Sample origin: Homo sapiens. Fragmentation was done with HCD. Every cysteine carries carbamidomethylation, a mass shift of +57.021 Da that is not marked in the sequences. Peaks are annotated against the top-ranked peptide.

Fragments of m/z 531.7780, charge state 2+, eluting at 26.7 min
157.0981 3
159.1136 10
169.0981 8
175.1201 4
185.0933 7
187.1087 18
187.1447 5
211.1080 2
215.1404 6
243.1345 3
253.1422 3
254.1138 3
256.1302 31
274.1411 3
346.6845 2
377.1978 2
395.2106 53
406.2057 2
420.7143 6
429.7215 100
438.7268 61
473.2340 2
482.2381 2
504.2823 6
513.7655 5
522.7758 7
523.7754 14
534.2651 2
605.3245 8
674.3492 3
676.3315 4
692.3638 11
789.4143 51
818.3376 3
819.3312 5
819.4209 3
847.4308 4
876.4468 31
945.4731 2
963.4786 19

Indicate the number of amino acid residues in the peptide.
Length: 10 residues.

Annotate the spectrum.
y1 = 175.1201, y4 = 504.2823, y5 = 605.3245, y6 = 692.3638, y6^2+ = 346.6845, y7 = 789.4143, y7^2+ = 395.2106, y8 = 876.4468, y8^2+ = 438.7268, y9 = 963.4786, y9^2+ = 482.2381, b2 = 187.1087, b3 = 274.1411, y6-H2O = 674.3492, y8-H2O^2+ = 429.7215, y9-H2O = 945.4731, y9-H2O^2+ = 473.2340, b2-H2O = 169.0981, b3-H2O = 256.1302, a2 = 159.1136, p-H2O^2+ = 522.7758, SP-CO internal = 157.0981, SP internal = 185.0933, LQ(deam)-CO internal = 215.1404, LQ(deam) internal = 243.1345

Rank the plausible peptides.
  VSSPSTSLQ(deam)R, firm, 99%

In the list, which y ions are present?
y1, y4, y5, y6, y7, y8 and y9.